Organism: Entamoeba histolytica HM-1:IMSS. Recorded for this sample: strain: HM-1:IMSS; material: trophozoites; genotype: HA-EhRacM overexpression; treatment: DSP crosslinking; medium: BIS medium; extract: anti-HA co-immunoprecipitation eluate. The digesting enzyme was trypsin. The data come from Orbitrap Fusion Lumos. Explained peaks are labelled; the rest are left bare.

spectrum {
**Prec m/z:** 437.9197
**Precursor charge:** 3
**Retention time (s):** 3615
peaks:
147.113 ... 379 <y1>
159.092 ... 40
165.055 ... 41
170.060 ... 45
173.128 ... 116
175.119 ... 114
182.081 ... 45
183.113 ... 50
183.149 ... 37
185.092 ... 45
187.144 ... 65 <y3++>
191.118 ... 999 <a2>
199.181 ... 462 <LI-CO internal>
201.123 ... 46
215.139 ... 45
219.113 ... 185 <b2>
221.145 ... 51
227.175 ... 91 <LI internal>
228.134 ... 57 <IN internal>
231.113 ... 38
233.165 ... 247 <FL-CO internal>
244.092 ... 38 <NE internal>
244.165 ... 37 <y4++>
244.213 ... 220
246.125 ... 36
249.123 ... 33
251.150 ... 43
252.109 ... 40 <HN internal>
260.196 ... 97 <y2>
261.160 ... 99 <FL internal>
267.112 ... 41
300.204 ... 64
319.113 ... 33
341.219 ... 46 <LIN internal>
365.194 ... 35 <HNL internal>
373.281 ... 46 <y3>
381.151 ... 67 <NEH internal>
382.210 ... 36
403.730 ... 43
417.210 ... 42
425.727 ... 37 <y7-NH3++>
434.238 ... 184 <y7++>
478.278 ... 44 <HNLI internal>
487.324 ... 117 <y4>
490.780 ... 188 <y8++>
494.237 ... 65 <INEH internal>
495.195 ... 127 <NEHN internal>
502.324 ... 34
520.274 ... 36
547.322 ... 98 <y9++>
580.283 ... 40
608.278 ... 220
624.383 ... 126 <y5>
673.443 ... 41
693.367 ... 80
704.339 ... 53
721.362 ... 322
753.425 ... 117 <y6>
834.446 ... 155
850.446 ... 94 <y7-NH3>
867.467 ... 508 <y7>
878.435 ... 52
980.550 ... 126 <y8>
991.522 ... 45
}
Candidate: AFLINEHNLIK (99%)
Mods: none
Share of listed intensity explained: 67%
Cleavages seen: 9 of 10
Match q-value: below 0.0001
Measured neutral mass: 1310.737 Da